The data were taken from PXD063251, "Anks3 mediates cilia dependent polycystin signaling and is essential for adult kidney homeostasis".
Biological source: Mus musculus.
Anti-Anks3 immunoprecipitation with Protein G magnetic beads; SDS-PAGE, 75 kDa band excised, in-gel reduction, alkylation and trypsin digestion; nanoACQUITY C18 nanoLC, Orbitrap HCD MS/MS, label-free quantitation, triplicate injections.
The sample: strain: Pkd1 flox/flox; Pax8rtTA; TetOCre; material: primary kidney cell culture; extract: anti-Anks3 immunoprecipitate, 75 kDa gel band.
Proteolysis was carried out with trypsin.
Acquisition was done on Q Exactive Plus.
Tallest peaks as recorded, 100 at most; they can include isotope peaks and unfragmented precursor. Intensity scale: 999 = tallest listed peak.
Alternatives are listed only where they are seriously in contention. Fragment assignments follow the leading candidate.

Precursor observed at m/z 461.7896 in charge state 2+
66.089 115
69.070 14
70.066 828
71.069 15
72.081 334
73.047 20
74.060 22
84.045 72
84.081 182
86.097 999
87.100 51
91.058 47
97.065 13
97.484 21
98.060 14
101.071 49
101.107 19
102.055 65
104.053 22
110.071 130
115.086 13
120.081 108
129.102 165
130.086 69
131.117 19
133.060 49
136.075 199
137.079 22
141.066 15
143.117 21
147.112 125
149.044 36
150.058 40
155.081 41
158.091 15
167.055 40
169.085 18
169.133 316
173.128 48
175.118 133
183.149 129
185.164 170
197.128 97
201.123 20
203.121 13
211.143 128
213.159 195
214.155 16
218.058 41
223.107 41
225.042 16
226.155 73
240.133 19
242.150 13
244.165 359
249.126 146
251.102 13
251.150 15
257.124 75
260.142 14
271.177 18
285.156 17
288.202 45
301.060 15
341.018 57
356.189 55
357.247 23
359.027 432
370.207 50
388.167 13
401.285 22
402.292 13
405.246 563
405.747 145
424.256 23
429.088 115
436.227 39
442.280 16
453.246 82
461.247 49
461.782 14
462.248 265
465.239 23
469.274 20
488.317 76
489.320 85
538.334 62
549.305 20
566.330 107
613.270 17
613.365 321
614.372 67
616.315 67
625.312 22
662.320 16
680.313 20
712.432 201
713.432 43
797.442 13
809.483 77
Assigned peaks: y1 (147.11); y2 (244.17); y3 (357.25); y6 (613.37); y7 (712.43); y8 (809.48); y8^2+ (405.25); b2 (211.14); b6 (566.33); y1-H2O (129.10); y1-NH3 (130.09); y2-H2O (226.16); b6-NH3 (549.31); a2 (183.15); a6 (538.33); int(PV-CO) (169.13); int(PV) (197.13); int(GQA) (257.12); int(VGQ) (285.16); int(VGQA) (356.19); int(GQAL) (370.21); int(PVGQA) (453.25); Imm-P (70.07); Imm-V (72.08); Imm-Q-NH3 (84.05); Imm-K-NH3 (84.08); Imm-L/I (86.10); Imm-Q (101.07); Imm-K (101.11); Imm-P M+1 (71.07); Imm-L/I M+1 (87.10); y8^2+ M+1 (405.75); y6 M+1 (614.37); y7 M+1 (713.43)
Likeliest peptide: LPVGQALPK (99%)
Chemical formula: C43H75N11O11
Matched intensity: 63%
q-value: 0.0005
Protein's organism: Mus musculus
Observed mass: 921.565 Da